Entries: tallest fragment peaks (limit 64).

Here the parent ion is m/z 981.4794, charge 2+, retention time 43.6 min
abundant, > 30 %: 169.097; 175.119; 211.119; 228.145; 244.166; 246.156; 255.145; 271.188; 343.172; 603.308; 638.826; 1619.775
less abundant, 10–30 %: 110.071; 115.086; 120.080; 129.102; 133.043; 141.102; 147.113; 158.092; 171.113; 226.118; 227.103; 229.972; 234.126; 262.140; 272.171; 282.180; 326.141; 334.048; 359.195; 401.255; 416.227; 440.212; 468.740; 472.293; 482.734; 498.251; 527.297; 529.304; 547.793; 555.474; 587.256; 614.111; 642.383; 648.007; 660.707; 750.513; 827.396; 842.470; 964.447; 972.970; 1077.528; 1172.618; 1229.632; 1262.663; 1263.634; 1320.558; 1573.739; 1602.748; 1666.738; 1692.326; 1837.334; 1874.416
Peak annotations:
  120.080 immonium F
  133.043 immonium C(cam)
  158.092 y1-NH3
  175.119 y1
  211.119 b2-NH3
  228.145 b2
  255.145 y2-NH3
  272.171 y2
  326.141 b3-NH3
  343.172 b3
  416.227 y4
  529.304 y5
  587.256 b5-NH3
  642.383 y6
  842.470 y8
  972.970 precursor-NH3^2
  1172.618 y11
  1229.632 y12
  1320.558 b12
  1602.748 y15-NH3
  1619.775 y15
Possible peptides:
- ARDNFEGGC(cam)LAELIGSPR (confidence 0.99)
Elemental formula: C82H132N26O28S | Theoretical neutral mass: 1960.9425 Da | Mass error: +0.9 ppm | Cleavages seen: 10 of 17 | Observed mass: 1960.944 Da

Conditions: Sample conditions: run type: standard. Peptide fragmentation: HCD. The peptides are synthetic standards.